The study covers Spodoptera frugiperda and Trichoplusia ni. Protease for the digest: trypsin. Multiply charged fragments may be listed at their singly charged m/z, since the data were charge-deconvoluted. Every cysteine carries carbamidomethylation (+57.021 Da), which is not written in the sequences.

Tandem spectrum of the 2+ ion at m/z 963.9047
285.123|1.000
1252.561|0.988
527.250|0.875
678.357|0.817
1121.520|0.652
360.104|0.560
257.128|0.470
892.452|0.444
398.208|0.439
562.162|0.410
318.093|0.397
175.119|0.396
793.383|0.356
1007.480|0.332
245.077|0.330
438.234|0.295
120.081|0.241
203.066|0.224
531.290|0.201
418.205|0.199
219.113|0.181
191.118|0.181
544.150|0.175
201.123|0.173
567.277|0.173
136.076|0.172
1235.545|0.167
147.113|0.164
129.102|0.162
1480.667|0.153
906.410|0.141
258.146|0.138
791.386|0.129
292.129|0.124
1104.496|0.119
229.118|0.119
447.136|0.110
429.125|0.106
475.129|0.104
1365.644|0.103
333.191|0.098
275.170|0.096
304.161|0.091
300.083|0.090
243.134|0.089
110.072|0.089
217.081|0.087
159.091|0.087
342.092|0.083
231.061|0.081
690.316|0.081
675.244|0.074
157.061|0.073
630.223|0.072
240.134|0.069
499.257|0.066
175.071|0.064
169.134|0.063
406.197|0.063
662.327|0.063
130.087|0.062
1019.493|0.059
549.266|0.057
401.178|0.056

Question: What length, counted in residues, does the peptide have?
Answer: It has 16 residues.

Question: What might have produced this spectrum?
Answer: {"SDDEDIMNDVDFLNER": "99%"}

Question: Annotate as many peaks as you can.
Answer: 120.081 is imm. F; 175.071 is a2; 175.119 is y1; 201.123 is int DI-CO; 203.066 is b2; 217.081 is int DE-CO; 229.118 is int DI; 231.061 is int DD; 245.077 is int DE; 300.083 is b3-H2O; 304.161 is y2; 318.093 is b3; 342.092 is int DDE-H2O; 360.104 is int DDE; 401.178 is y3-NH3; 418.205 is y3; 429.125 is b4-H2O; 447.136 is b4; 475.129 is int DDED; 531.290 is y4; 544.150 is b5-H2O; 562.162 is b5; 675.244 is b6; 678.357 is y5; 793.383 is y6; 892.452 is y7; 1007.480 is y8; 1104.496 is y9-NH3; 1121.520 is y9; 1235.545 is y10-NH3; 1252.561 is y10; 1365.644 is y11; 1480.667 is y12